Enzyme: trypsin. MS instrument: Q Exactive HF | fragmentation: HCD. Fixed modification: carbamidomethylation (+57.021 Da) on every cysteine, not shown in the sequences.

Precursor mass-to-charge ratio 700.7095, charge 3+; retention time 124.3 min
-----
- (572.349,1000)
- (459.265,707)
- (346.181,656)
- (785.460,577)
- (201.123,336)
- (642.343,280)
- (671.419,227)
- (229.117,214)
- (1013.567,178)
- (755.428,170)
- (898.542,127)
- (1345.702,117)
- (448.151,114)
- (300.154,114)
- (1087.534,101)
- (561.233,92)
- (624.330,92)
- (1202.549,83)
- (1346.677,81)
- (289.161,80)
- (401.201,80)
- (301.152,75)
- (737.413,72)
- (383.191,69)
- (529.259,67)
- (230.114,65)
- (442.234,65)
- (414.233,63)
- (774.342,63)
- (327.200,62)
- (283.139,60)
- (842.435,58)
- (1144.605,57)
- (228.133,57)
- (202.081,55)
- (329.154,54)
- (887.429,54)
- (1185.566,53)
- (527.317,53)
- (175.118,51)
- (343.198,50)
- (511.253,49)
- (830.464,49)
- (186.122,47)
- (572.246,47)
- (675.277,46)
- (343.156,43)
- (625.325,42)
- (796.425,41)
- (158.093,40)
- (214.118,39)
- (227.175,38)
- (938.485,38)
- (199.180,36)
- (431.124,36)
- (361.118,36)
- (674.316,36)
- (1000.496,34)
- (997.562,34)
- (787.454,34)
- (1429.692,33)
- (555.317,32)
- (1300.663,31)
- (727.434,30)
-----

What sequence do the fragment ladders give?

The neutral mass is 2099.107 Da for the 3+ precursor at m/z 700.7095.

We read the y series from the C-terminus, starting from water plus a proton (19.018):
y1 175.118: +156.100 = R
y(n) 289.161: +114.043 = tentatively N, or G + G
y(n) 346.181: +57.020 = G
y(n) 459.265: +113.084 = L/I
y(n) 572.349: +113.084 = L/I
y(n) 671.419: +99.070 = V
y(n) 785.460: +114.041 = N
y(n) 898.542: +113.082 = L/I
y(n) 1013.567: +115.025 = D
y(n) 1144.605: +131.038 = M
From the final y ion to the full peptide (MH+): 955.51 = a gap, not read here

Series: b; read from: N-terminus; start: a proton (1.007):
b2 229.117: +228.110 = a gap that may be D + L/I, or E + V, or M + P (this step gives no order)
b3 300.154: +71.037 = A
b4 401.201: +101.047 = T
b5 529.259: +128.058 = Q
b6 642.343: +113.084 = L/I
b7 755.428: +113.085 = L/I
b(n) 1087.534: +332.106 = a gap, not read here
b(n) 1429.692: +342.158 = a gap, not read here

b 755.428 plus y 1144.605 differs from the neutral mass plus two protons by 201.09 = a gap that may be N + S (this step gives no order)

Result: {228.110}ATQLL{201.09}MDLNVLLG{114.043}R, incomplete where a mass is shown. Each L may be isoleucine.

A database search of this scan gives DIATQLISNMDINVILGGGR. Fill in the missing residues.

Gap 228.110 -> DI (228.111)
Gap 201.09 -> SN (201.075)
Gap 114.043 -> GG (114.043)
Its calculated mass is 2099.104 Da, and the precursor gives 2099.107.

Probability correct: 99%
Ions assigned: 158.09 is y1-NH3+ | 175.12 is y1+ | 186.12 is internal NV-CO | 199.18 is internal LI-CO | 201.12 is a2+ | 202.08 is internal SN | 214.12 is internal NV | 227.18 is internal LI | 228.13 is internal IN | 229.12 is b2+ | 230.11 is internal TQ | 289.16 is y3+ | 300.15 is b3+ | 327.20 is internal INV | 329.15 is y4-NH3+ | 343.20 is internal TQL | 346.18 is y4+ | 361.12 is internal NMD | 383.19 is b4-H2O+ | 401.20 is b4+ | 414.23 is internal IATQ | 442.23 is y5-NH3+ | 459.27 is y5+ | 511.25 is b5-H2O+ | 529.26 is b5+ | 555.32 is y6-NH3+ | 572.35 is y6+ | 624.33 is b6-H2O+ | 642.34 is b6+ | 671.42 is y7+ | 727.43 is a7+ | 737.41 is b7-H2O+ | 755.43 is b7+ | 785.46 is y8+ | 898.54 is y9+ | 938.49 is b9-H2O+ | 1013.57 is y10+ | 1087.53 is b10+ | 1144.61 is y11+ | 1429.69 is b13+